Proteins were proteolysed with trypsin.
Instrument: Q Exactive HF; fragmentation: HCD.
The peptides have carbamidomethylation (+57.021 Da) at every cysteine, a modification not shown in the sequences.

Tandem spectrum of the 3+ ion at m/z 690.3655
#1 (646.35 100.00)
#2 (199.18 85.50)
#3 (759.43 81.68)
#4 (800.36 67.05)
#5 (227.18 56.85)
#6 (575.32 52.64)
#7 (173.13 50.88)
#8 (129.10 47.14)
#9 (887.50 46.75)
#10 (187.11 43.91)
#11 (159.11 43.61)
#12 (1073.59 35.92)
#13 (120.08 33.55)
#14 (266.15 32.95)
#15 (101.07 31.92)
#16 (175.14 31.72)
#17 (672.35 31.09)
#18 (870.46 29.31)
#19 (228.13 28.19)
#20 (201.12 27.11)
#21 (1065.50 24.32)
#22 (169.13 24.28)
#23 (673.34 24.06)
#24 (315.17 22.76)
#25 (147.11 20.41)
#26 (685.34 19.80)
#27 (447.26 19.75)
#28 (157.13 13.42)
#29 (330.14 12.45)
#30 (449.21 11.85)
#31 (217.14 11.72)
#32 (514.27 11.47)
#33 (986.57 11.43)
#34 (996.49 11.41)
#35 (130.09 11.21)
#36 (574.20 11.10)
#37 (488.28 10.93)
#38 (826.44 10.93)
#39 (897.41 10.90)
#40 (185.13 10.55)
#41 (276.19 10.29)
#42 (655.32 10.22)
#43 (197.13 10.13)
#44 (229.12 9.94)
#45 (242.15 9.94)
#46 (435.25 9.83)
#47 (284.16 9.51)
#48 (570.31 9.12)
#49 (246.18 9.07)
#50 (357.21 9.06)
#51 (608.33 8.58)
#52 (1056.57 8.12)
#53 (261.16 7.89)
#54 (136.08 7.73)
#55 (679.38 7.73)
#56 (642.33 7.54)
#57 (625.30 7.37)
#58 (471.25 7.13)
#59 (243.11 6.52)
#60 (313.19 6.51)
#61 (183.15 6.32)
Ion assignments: y6 (646.35); a2 (199.18); y7 (759.43); b7 (800.36); b2 (227.18); y5 (575.32); y1-H2O (129.10); y8 (887.50); internal VS (187.11); internal VS-CO (159.11); y10 (1073.59); internal PVS-H2O (266.15); Imm-Q (101.07); y8-NH3 (870.46); internal VQ (228.13); b10-H2O (1065.50); internal PV-CO (169.13); y6-NH3++ (315.17); y1 (147.11); b6 (685.34); internal LA-CO (157.13); internal SNQ (330.14); y9 (986.57); b9 (996.49); y1-NH3 (130.09); y4 (488.28); b8 (897.41); internal LA (185.13); internal PV (197.13); internal QL (242.15); y8-H2O++ (435.25); internal PVS (284.16); b5 (570.31); y2 (246.18); y3-NH3 (357.21); y10-NH3 (1056.57); b4 (471.25); internal NQ (243.11); internal QLA (313.19)
Candidate: LLEDVDDPVSVQLASNQVK (confidence 99%)
Mods: none
Precursor error: +2.8 ppm
Backbone bonds with an ion: 15 of 18
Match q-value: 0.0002
Neutral mass: 2068.075 Da